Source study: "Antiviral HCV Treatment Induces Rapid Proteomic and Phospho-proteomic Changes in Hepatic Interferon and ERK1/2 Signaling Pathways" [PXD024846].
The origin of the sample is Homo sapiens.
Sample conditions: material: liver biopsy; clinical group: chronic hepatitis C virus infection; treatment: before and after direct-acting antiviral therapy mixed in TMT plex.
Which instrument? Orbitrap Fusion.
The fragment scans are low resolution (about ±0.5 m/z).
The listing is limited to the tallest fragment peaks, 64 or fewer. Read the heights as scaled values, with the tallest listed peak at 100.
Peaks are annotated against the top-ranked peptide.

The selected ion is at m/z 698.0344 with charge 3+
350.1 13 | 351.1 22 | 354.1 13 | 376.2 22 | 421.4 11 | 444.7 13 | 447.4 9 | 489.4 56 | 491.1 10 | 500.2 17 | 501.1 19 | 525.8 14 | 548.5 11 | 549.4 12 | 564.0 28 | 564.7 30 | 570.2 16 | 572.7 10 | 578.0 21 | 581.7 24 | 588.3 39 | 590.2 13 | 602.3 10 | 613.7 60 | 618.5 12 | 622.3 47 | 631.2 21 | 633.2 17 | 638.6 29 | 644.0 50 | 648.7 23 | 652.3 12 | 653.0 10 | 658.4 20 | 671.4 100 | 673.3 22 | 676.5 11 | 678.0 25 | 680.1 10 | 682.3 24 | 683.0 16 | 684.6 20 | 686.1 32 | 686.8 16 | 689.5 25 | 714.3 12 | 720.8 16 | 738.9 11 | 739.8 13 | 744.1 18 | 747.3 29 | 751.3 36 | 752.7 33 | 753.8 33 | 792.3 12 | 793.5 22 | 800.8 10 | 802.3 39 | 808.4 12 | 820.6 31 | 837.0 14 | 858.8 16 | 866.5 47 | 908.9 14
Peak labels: y_1 = 376.2 | y_2 = 489.4 | y_3 = 588.3 | y_4 = 751.3 | y_5 = 866.5 | b_6++ = 500.2 | b_8++ = 613.7 | b_9++ = 671.4 | b_10++ = 752.7 | b_11++ = 802.3 | b_12++ = 858.8 | b_3-H3PO4 = 602.3 | b_9-H3PO4++ = 622.3 | b_8-H3PO4++ or b_7++ = 564.7
Match: [TMT6plex]-RM[Oxidation]S[Phospho]VAEQVDYVIK[TMT6plex]
Posterior probability: 99%
PTMs: a TMT 6/10/11-plex tag on the N-terminus, oxidation on M2, phosphorylation on S3 and a TMT 6/10/11-plex tag on K13
Formula: C83[13C]8H153N20[15N]2O29PS
Matched intensity: 38%
Bonds covered: 6 of 12
Observed mass: 2091.081 Da
Stretches of unproven order: R1-E6, Q7-V8